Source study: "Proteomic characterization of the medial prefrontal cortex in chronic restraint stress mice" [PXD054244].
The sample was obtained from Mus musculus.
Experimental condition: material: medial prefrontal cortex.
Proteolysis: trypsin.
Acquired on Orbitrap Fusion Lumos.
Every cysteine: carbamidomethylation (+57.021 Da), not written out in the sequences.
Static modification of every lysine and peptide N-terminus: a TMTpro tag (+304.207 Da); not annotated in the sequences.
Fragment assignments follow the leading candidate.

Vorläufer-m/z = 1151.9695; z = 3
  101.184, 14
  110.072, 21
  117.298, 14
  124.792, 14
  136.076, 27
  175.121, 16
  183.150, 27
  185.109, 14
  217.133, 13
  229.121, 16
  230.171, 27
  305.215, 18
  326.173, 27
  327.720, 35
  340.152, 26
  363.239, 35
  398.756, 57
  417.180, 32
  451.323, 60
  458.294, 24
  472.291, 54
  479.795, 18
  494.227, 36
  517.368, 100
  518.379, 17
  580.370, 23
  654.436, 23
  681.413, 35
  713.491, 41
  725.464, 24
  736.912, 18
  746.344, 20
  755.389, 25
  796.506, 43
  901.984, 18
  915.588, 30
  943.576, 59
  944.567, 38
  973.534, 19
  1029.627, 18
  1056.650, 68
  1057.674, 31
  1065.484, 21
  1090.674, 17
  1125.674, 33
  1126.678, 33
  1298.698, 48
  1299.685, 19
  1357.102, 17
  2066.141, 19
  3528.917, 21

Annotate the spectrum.
110.072 is immonium H, 136.076 is immonium Y, 229.121 is internal DI, 305.215 is cleaved tag, 326.173 is internal PLD, 327.720 is b3(2+), 363.239 is b4(2+), 398.756 is b5(2+), 417.180 is internal PFGD, 451.323 is y1, 472.291 is b6(2+), 517.368 is b2, 580.370 is y2, 654.436 is b3, 681.413 is y3, 725.464 is b4, 736.912 is b11(2+), 796.506 is b5, 943.576 is b6, 973.534 is y5, 1056.650 is b7, 1298.698 is y8

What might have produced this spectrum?
VLHAAFIPFGDITDIQIPLDYETEK [0.99]

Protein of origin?
Peptidyl-prolyl cis-trans isomerase E (Ppie, Q9QZH3), residues 21 to 45.

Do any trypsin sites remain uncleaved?
None present.

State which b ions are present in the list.
b2, b3, b4, b5, b6, b7 and b11.